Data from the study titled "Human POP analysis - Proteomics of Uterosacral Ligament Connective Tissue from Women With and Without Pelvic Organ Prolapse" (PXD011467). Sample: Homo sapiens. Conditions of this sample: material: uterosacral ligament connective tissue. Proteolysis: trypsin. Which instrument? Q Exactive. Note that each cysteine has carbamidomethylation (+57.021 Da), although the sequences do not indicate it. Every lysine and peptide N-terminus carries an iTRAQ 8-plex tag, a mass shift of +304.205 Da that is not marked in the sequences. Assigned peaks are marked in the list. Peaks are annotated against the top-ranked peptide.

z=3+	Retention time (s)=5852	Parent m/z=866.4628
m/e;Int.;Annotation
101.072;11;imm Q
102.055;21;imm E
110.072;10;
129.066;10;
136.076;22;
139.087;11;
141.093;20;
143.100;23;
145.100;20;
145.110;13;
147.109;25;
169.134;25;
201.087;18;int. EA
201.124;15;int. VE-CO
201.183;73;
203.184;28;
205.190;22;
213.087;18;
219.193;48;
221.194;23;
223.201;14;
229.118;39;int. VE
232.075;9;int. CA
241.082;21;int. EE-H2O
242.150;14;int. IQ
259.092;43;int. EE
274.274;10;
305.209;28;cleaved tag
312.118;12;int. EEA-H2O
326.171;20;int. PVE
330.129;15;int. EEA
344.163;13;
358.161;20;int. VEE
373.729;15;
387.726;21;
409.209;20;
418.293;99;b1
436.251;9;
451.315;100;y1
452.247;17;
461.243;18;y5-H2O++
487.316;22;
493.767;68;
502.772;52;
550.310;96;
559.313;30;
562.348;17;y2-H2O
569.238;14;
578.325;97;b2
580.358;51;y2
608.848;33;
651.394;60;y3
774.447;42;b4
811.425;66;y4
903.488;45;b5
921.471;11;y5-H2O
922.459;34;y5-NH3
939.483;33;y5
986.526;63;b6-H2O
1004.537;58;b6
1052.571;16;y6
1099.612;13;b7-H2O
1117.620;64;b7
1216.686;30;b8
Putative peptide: ICPVETLVEEAIQCAEK
Chance of being right: 99%
Also possible: -
Precursor error: -1.4 ppm | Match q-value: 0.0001 | Protein match: Enoyl-CoA hydratase, mitochondrial (ECHS1, P30084) | Species: Homo sapiens | Measured neutral mass: 2596.367 Da | Residues the ladder does not order: P3-V4, E9-A11